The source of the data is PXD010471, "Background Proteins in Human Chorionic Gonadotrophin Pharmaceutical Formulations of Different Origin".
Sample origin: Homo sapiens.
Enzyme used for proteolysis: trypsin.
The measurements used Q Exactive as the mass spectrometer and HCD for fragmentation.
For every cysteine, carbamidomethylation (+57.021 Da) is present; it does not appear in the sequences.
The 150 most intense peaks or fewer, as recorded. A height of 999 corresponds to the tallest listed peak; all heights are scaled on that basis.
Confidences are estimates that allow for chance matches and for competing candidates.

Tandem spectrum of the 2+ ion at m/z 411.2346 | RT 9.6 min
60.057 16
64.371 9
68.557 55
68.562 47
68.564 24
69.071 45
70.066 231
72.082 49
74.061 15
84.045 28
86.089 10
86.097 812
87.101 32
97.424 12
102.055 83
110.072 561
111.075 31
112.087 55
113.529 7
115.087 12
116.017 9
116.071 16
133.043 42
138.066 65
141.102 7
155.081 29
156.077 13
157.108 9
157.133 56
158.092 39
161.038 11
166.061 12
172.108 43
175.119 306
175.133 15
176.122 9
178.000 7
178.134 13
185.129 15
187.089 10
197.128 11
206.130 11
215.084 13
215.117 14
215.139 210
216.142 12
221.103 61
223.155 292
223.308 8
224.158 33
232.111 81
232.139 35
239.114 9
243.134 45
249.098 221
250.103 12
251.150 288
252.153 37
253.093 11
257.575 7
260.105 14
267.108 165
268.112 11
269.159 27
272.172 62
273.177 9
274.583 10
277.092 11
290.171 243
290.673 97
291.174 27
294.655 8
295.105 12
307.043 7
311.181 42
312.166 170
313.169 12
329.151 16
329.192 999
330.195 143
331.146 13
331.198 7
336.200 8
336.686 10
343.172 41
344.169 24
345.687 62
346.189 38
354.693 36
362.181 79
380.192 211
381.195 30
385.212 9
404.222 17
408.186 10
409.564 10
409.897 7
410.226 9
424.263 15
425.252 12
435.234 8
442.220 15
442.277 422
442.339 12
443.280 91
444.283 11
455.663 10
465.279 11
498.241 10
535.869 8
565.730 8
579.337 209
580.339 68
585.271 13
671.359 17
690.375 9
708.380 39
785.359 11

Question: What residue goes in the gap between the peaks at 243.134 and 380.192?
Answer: The separation is 137.058, consistent with histidine (H) at residue mass 137.059.

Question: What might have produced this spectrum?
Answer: {"IEHLPGR": 0.99}

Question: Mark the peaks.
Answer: immonium P at 70.066, immonium E-H2O at 84.045, immonium L/I at 86.097, immonium L/I isotope at 87.101, immonium E at 102.055, immonium H at 110.072, immonium H isotope at 111.075, immonium R-NH3 at 112.087, internal PG at 155.081, y1-H2O at 157.108, y1-NH3 at 158.092, y1 at 175.119, y1 isotope at 176.122, y2-NH3 at 215.117, a2 at 215.139, a2 isotope at 216.142, internal HL-CO at 223.155, internal HL-CO isotope at 224.158, y2 at 232.139, internal EH-CO at 239.114, b2 at 243.134, internal EH-H2O at 249.098, internal EH-H2O isotope at 250.103, internal HL at 251.150, internal HL isotope at 252.153, internal EH at 267.108, internal EH isotope at 268.112, y5++ at 290.171, y5++ isotope at 290.673, y5++ 2nd isotope at 291.174, y3-H2O at 311.181, y3-NH3 at 312.166, y3-NH3 isotope at 313.169, y3 at 329.192, y3 isotope at 330.195, y3 2nd isotope at 331.198, y6-H2O++ at 345.687, y6-H2O++ isotope at 346.189, y6++ at 354.693, b3-H2O at 362.181, b3 at 380.192, b3 isotope at 381.195, y4-H2O at 424.263, y4-NH3 at 425.252, y4 at 442.277, y4 isotope at 443.280, y4 2nd isotope at 444.283, y5 at 579.337, y5 isotope at 580.339, y6-H2O at 690.375, y6 at 708.380

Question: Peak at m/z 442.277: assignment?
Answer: m/z 442.277 is labelled y4, which refers to the last 4 residues (LPGR), charge 1+.

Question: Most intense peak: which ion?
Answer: The signal at m/z 329.192 corresponds to y3, namely the last 3 residues (PGR), charge 1+.

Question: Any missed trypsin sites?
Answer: Missed sites: 0.

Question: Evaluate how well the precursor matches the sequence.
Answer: Since the calculated m/z is 411.2350, the error works out to -1.1 ppm.